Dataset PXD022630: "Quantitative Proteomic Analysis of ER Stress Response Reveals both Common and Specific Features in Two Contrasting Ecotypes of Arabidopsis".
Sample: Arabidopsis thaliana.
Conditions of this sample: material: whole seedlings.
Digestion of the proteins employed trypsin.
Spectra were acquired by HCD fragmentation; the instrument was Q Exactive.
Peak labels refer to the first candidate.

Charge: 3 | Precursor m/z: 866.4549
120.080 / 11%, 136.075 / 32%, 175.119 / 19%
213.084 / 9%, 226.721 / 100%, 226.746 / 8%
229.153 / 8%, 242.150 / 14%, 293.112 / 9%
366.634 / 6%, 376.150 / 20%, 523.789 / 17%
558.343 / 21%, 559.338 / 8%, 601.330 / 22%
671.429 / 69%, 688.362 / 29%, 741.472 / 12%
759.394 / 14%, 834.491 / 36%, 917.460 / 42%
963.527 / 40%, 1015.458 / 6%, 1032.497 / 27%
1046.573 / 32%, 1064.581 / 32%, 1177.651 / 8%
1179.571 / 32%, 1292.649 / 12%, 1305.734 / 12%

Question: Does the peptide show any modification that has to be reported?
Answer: Yes, a TMT 6/10/11-plex tag on the N-terminus.

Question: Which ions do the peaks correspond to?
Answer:
imm. F 120.080
imm. Y 136.075
y1 175.119
int. LQ 242.150
int. YE 293.112
b3 558.343
b3 iso1 559.338
y5 601.330
b4 671.429
y6 688.362
y7 759.394
b5 834.491
y9 917.460
b6 963.527
y10-NH3 1015.458
y10 1032.497
b7-H2O 1046.573
b7 1064.581
y11 1179.571
y12 1292.649
b9 1305.734

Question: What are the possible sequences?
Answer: [TMT6plex]-LNTIYETLQLFDGTASPTVER, 99%

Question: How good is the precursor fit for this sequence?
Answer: The expected m/z is 866.4602, making the error -6.1 ppm.

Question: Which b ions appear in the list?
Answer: b3, b4, b5, b6, b7 and b9.